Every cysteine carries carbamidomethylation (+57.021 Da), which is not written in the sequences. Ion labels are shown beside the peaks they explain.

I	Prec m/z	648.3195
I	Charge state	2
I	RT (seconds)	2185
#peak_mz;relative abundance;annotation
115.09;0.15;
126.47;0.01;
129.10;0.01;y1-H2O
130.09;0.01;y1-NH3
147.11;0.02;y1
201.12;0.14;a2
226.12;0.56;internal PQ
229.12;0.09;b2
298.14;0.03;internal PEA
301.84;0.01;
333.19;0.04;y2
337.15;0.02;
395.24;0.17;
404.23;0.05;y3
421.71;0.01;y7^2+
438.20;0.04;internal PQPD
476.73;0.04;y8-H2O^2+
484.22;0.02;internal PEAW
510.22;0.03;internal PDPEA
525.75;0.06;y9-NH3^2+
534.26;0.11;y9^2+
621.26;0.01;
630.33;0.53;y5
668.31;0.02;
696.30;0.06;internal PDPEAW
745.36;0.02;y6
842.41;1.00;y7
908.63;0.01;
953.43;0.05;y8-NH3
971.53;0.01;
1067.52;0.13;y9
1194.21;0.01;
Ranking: {"VEPQPDPEAWK": "99%"}
Modified residues: none; Elemental formula: C59H86N14O19; Calculated mass: 1294.6194 Da; Precursor error: +3.9 ppm; Explained intensity: 88%; Bonds covered: 7 of 10; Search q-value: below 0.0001; Taxon: Sordaria macrospora; Measured neutral mass: 1294.624 Da

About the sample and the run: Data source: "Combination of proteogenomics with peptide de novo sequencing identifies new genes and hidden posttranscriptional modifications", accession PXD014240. Species of origin: Sordaria macrospora. Recorded for this sample: strain: R19027 (wild type); genotype: wild type; genome: PRJNA391581; material: mycelium; time: 7 days; medium: BMM liquid medium; method: trypsin digestion, pH 8. Protease for the digest: trypsin.